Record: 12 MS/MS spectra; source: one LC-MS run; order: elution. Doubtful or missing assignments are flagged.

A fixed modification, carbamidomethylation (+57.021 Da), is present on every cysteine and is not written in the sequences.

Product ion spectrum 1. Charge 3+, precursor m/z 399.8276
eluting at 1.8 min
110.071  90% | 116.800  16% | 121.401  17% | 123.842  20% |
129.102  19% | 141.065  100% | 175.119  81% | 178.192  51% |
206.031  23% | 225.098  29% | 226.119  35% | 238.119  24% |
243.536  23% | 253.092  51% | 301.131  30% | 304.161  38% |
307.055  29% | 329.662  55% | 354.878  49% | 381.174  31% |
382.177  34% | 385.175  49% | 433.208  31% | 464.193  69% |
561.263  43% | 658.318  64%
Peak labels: 175.119 -> y1 +R, 304.161 -> y2 +E, 464.193 -> y3 +C, 301.131 -> y4(2+) +H, 253.092 -> b2 +DH, 225.098 -> a2, 110.071 -> immonium H
Interpretation: DHTGGEHCER, likely

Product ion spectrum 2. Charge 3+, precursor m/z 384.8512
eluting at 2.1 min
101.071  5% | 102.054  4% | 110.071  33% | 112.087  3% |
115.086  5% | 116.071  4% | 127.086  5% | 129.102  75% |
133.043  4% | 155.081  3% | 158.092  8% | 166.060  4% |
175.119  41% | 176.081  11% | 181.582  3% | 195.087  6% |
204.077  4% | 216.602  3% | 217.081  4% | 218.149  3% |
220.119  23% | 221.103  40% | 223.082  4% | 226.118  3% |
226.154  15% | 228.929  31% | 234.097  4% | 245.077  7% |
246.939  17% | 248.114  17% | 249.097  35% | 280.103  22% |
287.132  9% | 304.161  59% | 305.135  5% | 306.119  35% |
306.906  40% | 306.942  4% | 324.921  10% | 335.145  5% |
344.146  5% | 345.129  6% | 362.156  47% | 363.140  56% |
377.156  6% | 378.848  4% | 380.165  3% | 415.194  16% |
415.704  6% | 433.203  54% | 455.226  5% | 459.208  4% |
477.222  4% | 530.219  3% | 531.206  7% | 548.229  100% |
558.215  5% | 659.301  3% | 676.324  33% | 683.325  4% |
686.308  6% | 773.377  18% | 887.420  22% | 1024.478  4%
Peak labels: no ion series assigned
Interpretation: no reliable match

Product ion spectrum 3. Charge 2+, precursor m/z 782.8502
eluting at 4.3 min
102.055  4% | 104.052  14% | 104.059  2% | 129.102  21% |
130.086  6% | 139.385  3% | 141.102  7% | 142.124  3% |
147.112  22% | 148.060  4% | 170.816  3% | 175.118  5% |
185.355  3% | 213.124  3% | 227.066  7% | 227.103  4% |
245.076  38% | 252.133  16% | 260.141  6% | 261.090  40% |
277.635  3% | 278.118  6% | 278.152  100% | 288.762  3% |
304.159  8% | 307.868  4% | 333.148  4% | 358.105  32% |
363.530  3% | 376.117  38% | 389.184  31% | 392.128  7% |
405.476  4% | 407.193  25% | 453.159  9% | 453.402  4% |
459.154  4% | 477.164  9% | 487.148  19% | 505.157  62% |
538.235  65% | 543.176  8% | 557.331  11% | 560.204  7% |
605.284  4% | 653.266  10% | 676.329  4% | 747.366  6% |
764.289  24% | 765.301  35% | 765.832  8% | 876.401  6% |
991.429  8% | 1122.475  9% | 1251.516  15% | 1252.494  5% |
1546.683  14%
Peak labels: no ion series assigned
Interpretation: no reliable match

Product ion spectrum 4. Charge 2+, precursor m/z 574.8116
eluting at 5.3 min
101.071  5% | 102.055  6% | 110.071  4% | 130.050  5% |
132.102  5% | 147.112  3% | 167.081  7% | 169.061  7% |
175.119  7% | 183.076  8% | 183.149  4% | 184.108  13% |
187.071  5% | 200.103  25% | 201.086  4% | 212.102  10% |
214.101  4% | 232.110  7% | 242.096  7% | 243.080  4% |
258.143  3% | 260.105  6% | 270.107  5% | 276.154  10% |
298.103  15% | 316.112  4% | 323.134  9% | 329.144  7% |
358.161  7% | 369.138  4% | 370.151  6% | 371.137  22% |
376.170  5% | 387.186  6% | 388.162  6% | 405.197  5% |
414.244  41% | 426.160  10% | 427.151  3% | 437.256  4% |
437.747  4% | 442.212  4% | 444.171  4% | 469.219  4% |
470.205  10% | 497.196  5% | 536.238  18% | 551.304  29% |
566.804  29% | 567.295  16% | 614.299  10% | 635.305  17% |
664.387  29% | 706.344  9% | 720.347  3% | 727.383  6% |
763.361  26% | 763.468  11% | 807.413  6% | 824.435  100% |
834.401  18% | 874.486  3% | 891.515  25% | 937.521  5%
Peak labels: no ion series assigned
Interpretation: no peptide assigned
Some peaks fit a peptide that may have been co-isolated: QMQVLHPAAR [z=2] - 175.119 -> y1, 260.105 -> b2, 388.162 -> b3, 414.244 -> y4, 551.304 -> y5, 664.387 -> y6, 891.515 -> y8

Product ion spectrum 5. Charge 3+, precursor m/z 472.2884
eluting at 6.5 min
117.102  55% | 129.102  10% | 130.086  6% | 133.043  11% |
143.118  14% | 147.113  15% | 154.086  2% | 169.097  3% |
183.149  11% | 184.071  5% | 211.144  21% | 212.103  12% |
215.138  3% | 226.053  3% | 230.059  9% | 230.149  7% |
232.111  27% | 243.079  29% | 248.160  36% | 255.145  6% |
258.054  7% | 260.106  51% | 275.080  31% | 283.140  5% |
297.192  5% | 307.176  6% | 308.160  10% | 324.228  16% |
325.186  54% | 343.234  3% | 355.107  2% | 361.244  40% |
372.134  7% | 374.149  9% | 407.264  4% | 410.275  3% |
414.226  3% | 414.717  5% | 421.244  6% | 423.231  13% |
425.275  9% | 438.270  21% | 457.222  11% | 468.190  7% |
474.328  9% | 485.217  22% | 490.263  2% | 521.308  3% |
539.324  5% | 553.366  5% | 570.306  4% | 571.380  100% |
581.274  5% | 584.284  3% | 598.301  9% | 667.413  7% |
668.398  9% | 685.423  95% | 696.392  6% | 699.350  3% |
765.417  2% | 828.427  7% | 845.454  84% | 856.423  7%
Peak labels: no ion series assigned
Interpretation: no confident match

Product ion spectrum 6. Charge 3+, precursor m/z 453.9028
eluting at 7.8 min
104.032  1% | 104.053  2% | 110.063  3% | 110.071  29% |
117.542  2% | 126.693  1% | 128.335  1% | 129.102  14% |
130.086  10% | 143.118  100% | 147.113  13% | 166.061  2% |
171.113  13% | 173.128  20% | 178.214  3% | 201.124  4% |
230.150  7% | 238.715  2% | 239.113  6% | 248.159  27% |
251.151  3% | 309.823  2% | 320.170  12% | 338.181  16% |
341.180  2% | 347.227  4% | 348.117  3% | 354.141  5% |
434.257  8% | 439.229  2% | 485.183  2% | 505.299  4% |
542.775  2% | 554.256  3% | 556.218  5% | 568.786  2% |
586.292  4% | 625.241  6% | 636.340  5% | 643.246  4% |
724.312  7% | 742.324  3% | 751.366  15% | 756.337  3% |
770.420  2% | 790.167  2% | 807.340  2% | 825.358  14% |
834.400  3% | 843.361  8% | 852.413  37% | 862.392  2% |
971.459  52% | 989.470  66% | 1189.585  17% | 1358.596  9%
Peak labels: 147.113 -> y1 +K, 248.159 -> y2 +T, 347.227 -> y3 +V, 434.257 -> y4 +S, 505.299 -> y5 +A, 636.340 -> y6 +M, 751.366 -> y7 +D, 852.413 -> y8 +T, 989.470 -> y9 +H, 1189.585 -> y11 +SI, 171.113 -> b2 +GL, 129.102 -> y1-18, 130.086 -> y1-17, 834.400 -> y8-18, 971.459 -> y9-18, 542.775 -> y10-18(2+), 586.292 -> y11-18(2+), 143.118 -> a2, 230.150 -> a3, 173.128 -> internal LS-28, 201.124 -> internal LS, 239.113 -> internal HT, 251.151 -> internal IH, 320.170 -> internal SIH-18, 338.181 -> internal SIH, 354.141 -> internal HTD, 439.229 -> internal SIHT, 485.183 -> internal HTDM, 104.053 -> immonium M, 110.071 -> immonium H
Interpretation: GLSIHTDMASVTK, confident
Backbone bonds with an ion: 10 of 12

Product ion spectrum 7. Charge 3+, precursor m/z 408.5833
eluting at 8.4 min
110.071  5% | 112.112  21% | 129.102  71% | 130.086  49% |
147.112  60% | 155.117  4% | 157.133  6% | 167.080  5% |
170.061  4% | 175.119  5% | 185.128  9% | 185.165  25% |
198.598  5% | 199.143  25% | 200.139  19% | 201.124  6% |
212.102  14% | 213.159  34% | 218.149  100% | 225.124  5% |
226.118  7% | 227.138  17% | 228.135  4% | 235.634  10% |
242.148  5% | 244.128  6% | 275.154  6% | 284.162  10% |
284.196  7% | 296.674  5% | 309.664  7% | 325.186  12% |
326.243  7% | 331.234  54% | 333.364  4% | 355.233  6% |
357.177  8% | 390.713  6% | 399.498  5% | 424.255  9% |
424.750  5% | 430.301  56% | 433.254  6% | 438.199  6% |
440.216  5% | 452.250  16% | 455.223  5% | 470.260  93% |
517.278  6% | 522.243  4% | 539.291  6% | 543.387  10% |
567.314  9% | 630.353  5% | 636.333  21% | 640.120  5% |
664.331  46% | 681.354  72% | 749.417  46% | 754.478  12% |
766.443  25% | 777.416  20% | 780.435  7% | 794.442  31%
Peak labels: 147.112 -> y1 +K, 430.301 -> y4 +AVL, 543.387 -> y5 +L, 284.162 -> b3 +VSP, 567.314 -> b6 +SPV, 681.354 -> b7 +N, 794.442 -> b8 +L, 129.102 -> y1-18, 130.086 -> y1-17, 664.331 -> b7-17, 777.416 -> b8-17, 766.443 -> a8, 284.196 -> internal LAV, 424.255 -> internal PVNL
Interpretation: VSPSPVNLAVLK, possible

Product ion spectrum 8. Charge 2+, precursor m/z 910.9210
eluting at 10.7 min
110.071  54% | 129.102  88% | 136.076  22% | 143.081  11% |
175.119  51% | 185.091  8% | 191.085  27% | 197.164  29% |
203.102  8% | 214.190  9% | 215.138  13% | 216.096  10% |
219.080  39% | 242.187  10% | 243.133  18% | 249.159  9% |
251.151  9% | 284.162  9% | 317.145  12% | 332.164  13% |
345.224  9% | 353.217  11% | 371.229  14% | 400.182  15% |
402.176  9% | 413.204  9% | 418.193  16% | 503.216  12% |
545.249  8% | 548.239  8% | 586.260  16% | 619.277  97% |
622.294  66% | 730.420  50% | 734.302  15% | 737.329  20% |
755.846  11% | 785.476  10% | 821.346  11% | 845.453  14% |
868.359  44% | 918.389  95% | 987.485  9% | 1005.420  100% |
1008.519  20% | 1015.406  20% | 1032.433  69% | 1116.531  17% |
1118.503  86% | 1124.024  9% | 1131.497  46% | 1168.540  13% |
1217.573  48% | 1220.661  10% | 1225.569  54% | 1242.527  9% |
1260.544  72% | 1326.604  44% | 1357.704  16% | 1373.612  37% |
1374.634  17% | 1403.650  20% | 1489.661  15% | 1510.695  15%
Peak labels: no ion series assigned
Interpretation: no confident match

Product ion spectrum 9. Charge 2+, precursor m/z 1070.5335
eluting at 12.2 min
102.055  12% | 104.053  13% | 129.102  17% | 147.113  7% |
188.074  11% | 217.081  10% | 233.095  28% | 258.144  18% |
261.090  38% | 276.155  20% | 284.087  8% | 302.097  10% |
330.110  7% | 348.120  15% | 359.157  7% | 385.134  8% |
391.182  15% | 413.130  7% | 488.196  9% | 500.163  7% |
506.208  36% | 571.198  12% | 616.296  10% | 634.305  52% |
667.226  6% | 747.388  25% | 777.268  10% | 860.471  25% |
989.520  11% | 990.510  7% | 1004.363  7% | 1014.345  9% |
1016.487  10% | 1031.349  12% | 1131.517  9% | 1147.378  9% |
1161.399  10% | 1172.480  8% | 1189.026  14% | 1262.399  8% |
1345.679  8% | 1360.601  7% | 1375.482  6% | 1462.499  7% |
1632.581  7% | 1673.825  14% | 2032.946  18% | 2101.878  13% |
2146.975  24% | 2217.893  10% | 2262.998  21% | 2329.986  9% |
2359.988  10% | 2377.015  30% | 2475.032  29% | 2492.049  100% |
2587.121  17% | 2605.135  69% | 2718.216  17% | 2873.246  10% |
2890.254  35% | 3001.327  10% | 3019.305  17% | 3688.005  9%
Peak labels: no ion series assigned
Interpretation: no confident match

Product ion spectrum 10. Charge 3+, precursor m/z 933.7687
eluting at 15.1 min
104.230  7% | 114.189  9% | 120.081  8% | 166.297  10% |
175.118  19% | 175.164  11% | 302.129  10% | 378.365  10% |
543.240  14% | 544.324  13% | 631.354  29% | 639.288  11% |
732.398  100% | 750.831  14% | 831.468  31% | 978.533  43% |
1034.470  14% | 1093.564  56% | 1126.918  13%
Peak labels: no ion series assigned
Interpretation: unknown

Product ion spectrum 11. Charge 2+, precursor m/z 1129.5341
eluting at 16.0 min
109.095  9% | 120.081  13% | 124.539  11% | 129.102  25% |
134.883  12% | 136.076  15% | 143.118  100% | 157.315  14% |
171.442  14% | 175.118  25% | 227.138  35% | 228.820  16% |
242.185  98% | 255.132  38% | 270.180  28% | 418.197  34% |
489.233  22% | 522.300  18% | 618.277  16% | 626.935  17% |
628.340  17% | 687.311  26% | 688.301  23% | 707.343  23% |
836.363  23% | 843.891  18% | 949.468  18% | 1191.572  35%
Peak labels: no ion series assigned
Interpretation: not identified

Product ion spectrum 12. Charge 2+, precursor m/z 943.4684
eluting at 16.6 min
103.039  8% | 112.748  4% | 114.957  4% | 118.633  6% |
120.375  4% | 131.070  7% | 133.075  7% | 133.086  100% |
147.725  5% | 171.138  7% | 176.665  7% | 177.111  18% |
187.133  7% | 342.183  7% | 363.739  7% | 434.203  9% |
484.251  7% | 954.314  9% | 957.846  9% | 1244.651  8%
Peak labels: no ion series assigned
Interpretation: unassigned

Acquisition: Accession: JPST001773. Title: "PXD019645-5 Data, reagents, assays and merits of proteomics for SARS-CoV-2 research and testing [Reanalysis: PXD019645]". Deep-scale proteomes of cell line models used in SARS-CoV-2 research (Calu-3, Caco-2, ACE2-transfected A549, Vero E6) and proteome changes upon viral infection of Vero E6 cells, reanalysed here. The proteins were cleaved with trypsin. Mass spectrometer used: Orbitrap Fusion Lumos.